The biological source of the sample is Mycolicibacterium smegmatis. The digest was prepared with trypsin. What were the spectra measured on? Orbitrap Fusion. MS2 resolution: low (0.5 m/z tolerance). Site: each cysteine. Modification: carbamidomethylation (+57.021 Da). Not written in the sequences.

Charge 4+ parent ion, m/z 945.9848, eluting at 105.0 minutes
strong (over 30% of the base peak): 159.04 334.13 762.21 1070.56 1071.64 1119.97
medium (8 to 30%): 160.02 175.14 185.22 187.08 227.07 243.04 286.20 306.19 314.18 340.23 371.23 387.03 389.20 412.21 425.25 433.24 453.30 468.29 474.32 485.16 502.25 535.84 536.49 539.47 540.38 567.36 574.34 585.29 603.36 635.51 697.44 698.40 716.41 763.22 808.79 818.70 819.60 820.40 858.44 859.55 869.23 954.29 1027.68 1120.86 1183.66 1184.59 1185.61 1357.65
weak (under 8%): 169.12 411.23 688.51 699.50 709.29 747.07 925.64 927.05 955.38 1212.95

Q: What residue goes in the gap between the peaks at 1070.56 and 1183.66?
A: The gap equals 113.10 and corresponds to leucine or isoleucine (L/I), which has a residue mass of 113.08.

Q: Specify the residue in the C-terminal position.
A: Arginine, i.e. R.

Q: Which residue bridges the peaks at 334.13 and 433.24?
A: Here the gap is 99.11, a match for valine (V) with its residue mass of 99.07.

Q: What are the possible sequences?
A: FWVQEEPANQGAWPSFGLTLPEILPDHFTGLKR - confident, 99%

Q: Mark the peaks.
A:
- 159.04: immonium W
- 175.14: y_1
- 286.20: y_2-NH3
- 306.19: a_2
- 334.13: b_2
- 433.24: b_3
- 535.84: y_9++
- 574.34: y_5
- 747.07: y_20+++
- 762.21: y_13++
- 808.79: y_21+++
- 818.70: y_14++
- 858.44: y_7
- 859.55: y_7 isotope
- 869.23: y_15++
- 925.64: y_16++
- 954.29: y_17++
- 1027.68: y_18++
- 1070.56: y_9
- 1119.97: y_20++
- 1183.66: y_10
- 1212.95: y_21++
- 1357.65: b_12

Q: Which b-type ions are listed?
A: b2, b3 and b12.

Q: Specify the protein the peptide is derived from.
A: Multifunctional 2-oxoglutarate metabolism enzyme (kgd, A0R2B1), residues 1165 to 1197.

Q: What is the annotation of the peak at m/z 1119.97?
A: The peak at m/z 1119.97 belongs to y_20++, i.e. the last 20 residues (PSFGLTLPEILPDHFTGLKR), charge 2+.

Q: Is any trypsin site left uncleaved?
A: 1, after K32.